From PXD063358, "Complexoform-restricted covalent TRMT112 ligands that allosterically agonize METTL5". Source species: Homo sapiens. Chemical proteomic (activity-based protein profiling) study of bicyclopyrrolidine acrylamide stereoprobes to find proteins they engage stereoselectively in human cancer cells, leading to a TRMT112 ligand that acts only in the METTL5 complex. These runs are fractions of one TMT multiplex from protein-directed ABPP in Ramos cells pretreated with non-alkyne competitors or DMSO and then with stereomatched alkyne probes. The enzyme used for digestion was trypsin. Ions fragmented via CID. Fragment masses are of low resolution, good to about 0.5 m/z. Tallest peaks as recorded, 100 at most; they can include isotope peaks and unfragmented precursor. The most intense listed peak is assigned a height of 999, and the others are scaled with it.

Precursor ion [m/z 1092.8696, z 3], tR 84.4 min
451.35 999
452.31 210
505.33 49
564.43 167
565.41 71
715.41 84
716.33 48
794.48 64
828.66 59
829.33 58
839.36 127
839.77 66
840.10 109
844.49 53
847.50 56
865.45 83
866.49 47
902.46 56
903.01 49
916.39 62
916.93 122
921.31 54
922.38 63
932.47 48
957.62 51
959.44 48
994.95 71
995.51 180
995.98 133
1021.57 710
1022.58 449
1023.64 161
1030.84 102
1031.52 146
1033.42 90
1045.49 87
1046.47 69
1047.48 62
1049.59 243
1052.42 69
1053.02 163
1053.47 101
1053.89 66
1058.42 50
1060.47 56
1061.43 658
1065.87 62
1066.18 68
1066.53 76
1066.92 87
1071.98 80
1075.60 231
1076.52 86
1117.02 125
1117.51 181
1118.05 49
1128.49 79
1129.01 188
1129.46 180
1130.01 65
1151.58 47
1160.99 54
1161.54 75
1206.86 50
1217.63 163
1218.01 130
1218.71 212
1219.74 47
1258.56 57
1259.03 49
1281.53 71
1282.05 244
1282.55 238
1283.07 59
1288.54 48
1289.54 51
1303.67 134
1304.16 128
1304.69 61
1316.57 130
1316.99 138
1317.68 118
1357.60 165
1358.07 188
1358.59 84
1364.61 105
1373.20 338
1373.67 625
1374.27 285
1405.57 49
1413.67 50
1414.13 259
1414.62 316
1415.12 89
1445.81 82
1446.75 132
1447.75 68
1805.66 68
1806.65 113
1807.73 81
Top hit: [TMTpro]-SIM[Oxidation]AAAGVPVVEGYHGEDQSDQC[Trioxidation]LK[TMTpro] (0.90)
Modifications: a TMTpro tag on the N-terminus, oxidation on M3, trioxidation on C23 and a TMTpro tag on K25
Error: -2.0 ppm
Intensity explained: 40%
Bond coverage: 14 of 24
Neutral mass: 3275.587 Da
Stretches of unproven order: S1-I2, M3-A5, P9-V10, G13-E17, S20-Q22
Fragment annotation: 451.35 y1; 564.43 y2; 715.41 y3; 1045.49 y6; 1288.54 y8; 916.39 y13^2+; 1030.84 y15^2+; 1129.01 y17^2+; 1206.86 y19^2+; 505.33 b2; 794.48 b5; 865.45 b6; 922.38 b7; 1021.57 b8; 1316.57 b11; 1445.81 b12; 995.51 b17^2+; 1053.02 b18^2+; 1117.02 b19^2+; 1282.05 b22^2+; 1357.60 b23^2+; 1414.13 b24^2+; 1304.16 y22-18^2+; 847.50 b6-18; 1217.63 b10 or b21^2+; 452.31 y1 iso1; 565.41 y2 iso1; 716.33 y3 iso1; 866.49 b6 iso1; 1022.58 b8 iso1; 1046.47 y6 iso1